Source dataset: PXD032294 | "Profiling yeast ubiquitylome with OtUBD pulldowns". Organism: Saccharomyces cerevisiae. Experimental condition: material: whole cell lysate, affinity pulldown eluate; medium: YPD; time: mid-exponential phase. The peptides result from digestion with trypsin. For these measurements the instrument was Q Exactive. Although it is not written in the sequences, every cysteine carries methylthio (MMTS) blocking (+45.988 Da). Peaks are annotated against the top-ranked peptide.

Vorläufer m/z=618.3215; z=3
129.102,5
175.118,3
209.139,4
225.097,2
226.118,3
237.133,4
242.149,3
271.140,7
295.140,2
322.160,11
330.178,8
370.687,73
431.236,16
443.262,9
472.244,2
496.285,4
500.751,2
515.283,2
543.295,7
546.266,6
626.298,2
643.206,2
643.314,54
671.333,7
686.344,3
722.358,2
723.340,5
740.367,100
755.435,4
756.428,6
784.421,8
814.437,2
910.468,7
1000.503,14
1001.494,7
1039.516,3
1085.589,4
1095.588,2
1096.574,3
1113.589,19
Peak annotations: y_6 740.37, y_6 2+ 370.69, y_5 643.31, b_9 1113.59, y_3 431.24, b_8 1000.50, y_5 2+ 322.16, b_3 443.26, b_2 330.18, y_8 910.47, y_4 546.27, y_6-NH3 723.34, a_9 1085.59, b_5 686.34, y_1 175.12, b_9-NH3 1096.57, y_9 1039.52, int(IQ) 242.15, y_6-H2O 722.36, b_6 814.44, b_9-H2O 1095.59, b_7 2+ 472.24, b_8 2+ 500.75
Best candidate: SK[GG]IQDKEGIPPDQQR
Match confidence: strong, 90%
Modifications: a diglycine remnant of ubiquitin on K2; Chemical formula: C77H129N25O28; Calculated mass: 1851.9439 Da; Precursor error: -0.7 ppm; Bonds covered: 11 of 14; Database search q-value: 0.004; Order taken from the database: S1-K2, Q4-D5